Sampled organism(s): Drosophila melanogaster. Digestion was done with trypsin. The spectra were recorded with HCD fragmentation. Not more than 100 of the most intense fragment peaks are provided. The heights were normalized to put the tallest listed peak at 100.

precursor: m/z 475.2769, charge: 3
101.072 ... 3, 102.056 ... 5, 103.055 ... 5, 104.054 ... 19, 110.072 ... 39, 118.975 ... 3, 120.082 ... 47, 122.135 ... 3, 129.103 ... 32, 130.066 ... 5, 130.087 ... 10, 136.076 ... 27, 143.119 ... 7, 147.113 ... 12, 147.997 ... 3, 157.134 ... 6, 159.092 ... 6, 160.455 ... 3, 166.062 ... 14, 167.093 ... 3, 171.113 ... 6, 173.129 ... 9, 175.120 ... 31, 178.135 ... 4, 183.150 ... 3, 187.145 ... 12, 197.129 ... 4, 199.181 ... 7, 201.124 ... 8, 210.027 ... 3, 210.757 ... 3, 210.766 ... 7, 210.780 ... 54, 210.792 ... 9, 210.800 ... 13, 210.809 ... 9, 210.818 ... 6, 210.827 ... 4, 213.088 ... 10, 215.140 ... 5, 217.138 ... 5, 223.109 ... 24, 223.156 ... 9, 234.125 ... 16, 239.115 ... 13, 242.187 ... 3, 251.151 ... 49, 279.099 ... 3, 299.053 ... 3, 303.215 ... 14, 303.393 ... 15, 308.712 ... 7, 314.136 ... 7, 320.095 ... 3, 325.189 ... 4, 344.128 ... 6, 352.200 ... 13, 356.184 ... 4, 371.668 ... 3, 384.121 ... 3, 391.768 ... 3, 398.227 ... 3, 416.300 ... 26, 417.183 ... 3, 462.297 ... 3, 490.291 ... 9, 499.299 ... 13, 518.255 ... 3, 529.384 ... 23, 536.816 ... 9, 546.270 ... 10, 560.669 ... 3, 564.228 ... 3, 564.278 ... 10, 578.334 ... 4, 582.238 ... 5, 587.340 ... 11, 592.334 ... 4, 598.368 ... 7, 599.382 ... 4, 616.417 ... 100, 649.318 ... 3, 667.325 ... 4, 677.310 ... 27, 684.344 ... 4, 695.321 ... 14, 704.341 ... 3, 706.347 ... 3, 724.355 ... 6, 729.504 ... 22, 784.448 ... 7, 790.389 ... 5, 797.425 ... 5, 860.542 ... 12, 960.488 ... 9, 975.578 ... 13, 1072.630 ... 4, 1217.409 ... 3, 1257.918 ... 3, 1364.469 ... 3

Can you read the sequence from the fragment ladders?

Precursor record: m/z 475.2769 | charge 3+ | neutral mass 1422.809 Da.

y-ion ladder, read starting at the C-terminus, from H2O plus a proton (19.018):
y1 175.120: +156.102 = R
y2 303.215: +128.095 = K
y3 416.300: +113.085 = L/I
y4 529.384: +113.084 = L/I
y5 616.417: +87.033 = S
y6 729.504: +113.087 = L/I
y7 860.542: +131.038 = M
y8 975.578: +115.036 = D
y9 1072.630: +97.052 = P
Delta mass, final y ion to intact peptide (MH+): 351.19 = a gap that this step does not resolve

The b-ion series, read from the N-terminus, with a start of 1.007 (one proton):
b2 251.151: +250.144 = a gap (could be H + L/I, in either order)
b3 352.200: +101.049 = T
b5 564.278: +212.078 = a gap (could be D + P, in either order)
b6 695.321: +131.043 = M

That gives <gap 250.144>TPDMLSLLKR; these steps do not settle the rest. L is written for L/I.

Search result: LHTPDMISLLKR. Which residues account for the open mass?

- LH: calculated 250.143, observed 250.144
Whole peptide: calculated 1422.802 Da, measured 1422.809.

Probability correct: 0.99
Annotated peaks:
| m/z | ion |
|---|---|
| 104.054 | imm(M) |
| 110.072 | imm(H) |
| 173.129 | IS-CO internal |
| 175.120 | y1 |
| 201.124 | IS internal |
| 213.088 | PD internal |
| 223.156 | a2 |
| 239.115 | HT internal |
| 242.187 | LK internal |
| 251.151 | b2 |
| 303.215 | y2 |
| 308.712 | y5++ |
| 314.136 | TPD internal |
| 344.128 | PDM internal |
| 352.200 | b3 |
| 416.300 | y3 |
| 529.384 | y4 |
| 536.816 | y9++ |
| 546.270 | b5-H2O |
| 564.278 | b5 |
| 578.334 | y10-H2O++ |
| 587.340 | y10++ |
| 616.417 | y5 |
| 667.325 | a6 |
| 677.310 | b6-H2O |
| 695.321 | b6 |
| 729.504 | y6 |
| 790.389 | b7-H2O |
| 860.542 | y7 |
| 975.578 | y8 |
| 1072.630 | y9 |